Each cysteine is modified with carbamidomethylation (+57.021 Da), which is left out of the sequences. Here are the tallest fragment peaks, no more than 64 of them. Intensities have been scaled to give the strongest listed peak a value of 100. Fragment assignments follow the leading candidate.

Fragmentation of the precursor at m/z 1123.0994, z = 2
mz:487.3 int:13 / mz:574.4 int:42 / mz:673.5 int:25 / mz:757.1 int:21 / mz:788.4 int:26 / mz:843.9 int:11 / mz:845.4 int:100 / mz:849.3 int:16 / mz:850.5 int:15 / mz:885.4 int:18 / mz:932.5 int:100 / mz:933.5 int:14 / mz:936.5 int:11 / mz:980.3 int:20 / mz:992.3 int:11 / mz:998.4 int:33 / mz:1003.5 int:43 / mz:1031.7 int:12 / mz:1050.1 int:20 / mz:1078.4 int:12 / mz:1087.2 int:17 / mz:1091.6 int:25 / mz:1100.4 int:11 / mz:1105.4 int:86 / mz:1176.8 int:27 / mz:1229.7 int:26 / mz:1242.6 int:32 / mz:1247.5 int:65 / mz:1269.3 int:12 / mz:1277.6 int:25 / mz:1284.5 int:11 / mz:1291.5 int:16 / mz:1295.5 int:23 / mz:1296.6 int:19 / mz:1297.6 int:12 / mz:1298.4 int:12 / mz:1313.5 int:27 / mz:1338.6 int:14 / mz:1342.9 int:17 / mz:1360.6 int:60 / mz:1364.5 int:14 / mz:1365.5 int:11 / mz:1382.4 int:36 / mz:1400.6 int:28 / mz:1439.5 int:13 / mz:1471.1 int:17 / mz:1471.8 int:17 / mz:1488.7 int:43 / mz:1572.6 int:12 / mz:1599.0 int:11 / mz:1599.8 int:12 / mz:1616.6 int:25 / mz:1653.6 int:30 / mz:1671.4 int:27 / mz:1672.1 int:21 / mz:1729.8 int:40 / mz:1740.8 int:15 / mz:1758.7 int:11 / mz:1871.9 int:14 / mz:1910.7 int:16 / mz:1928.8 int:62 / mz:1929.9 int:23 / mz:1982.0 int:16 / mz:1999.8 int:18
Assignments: 487.3 y5, 574.4 y6 +S, 788.4 y8 +DV, 845.4 y9 +G, 932.5 y10 +S, 1003.5 y11 +A, 1247.5 y13 +ED, 1360.6 y14 +L, 1488.7 y15 +Q, 1616.6 y16 +Q, 1729.8 y17 +L, 1929.9 y19 +TV, 885.4 b8, 998.4 b9 +L, 1242.6 b11 +ED, 1313.5 b12 +A, 1400.6 b13 +S, 1572.6 b15 +GD, 1758.7 b17 +VS, 1928.8 b19 +GL, 1999.8 b20 +A, 1740.8 b17-H2O, 1982.0 b20-H2O, 933.5 y10 iso1
Peptide: LTTTVLQQLEDASGDVSGLAVK
Confidence: very strong, 99%
Could also be: none close
Modified residues: none; Calculated mass: 2244.1849 Da; Precursor mass error: -0.3 ppm; Bond coverage: 15 of 21; From protein: Cullin-associated NEDD8-dissociated protein 1 (Os02g0167700, B9F386)

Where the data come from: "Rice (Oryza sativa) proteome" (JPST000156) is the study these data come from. Species: Oryza sativa. Recorded for this sample: material: undifferentiated cultured cells; extract: tryptic digest. The digest was prepared with trypsin. Measured on LTQ Orbitrap. Low-resolution MS/MS; allow 0.5 m/z on fragment masses.